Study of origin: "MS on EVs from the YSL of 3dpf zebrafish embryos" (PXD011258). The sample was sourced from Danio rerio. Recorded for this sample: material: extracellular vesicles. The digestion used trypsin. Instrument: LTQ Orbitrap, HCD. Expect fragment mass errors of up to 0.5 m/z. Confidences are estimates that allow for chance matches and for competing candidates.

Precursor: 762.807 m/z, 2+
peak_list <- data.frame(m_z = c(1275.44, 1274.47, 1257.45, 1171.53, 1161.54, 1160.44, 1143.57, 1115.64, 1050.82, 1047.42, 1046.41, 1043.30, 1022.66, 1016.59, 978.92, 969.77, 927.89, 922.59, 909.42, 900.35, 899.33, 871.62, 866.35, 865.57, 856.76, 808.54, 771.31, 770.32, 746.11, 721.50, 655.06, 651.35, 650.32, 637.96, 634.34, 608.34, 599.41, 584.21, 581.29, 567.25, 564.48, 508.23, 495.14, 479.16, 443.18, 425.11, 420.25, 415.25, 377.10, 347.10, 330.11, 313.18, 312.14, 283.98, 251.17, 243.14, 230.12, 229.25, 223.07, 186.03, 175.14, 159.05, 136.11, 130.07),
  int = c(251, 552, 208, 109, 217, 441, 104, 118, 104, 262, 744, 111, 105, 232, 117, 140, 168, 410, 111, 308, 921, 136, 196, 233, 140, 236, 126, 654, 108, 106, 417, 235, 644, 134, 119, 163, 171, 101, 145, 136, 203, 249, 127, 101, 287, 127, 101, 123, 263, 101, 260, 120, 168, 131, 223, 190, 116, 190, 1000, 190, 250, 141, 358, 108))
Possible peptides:
1. SYNNFEDFMSDR (prob. 99%)
Calculated monoisotopic mass: 1523.5987 Da
Intensity explained: 49%
Bond coverage: 8 of 11
Neutral mass: 1523.599 Da
Order taken from the database: S1-Y2, D7-F8, S10-D11
Peaks accounted for:
| m/z | ion |
|---|---|
| 223.07 | a2 |
| 899.33 | y7 |
| 1046.41 | y8 |
| 770.32 | y6 |
| 1274.47 | y10 |
| 1160.44 | y9 |
| 136.11 | Y immonium |
| 900.35 | y7 iso1 |
| 377.10 | y3 |
| 1047.42 | y8 iso1 |
| 1275.44 | y10 iso1 |
| 175.14 | y1 |
| 508.23 | y4 |
| 251.17 | b2 |
| 1161.54 | y9 iso1 |
| 1257.45 | y10-NH3 |
| 637.96 | y10²⁺ |
| 771.31 | y6 iso1 |
| 347.10 | b3-H2O |
| 479.16 | b4 |